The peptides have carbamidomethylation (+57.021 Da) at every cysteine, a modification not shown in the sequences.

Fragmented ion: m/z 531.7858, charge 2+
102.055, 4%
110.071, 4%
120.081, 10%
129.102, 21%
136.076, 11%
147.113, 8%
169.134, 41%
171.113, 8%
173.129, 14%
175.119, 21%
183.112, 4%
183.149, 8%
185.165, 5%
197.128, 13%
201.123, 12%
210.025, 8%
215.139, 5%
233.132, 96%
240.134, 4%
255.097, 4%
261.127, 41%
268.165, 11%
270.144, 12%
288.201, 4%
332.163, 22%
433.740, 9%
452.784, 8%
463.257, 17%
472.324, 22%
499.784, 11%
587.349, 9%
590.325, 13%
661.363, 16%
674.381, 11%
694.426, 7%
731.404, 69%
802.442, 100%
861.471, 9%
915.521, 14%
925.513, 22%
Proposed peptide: M(ox)LAGSDAIIR [very high, 99%]
Molecular formula: C44H79N13O15S
Monoisotopic mass: 1061.5539 Da
Cleavages seen: 8 of 9
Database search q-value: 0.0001
Species: Mus musculus
Precursor neutral mass: 1061.557 Da
Order taken from the database: A7-I8
Labelled peaks:
ion	m/z
y1	175.119
b2-CH4SO	197.128
a2	233.132
b2	261.127
b3-CH4SO	268.165
y2	288.201
b3	332.163
y4	472.324
parent-CH4SO²⁺	499.784
y5	587.349
y6	674.381
y7	731.404
y8	802.442
y9	915.521

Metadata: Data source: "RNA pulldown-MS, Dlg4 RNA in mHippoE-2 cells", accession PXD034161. Species: Mus musculus. The sample: strain: mHippoE-2; material: hippocampal cell line lysate; extract: RNA pulldown, streptavidin-agarose, biotin elution. Cleaved with trypsin. These spectra were measured on Q Exactive HF.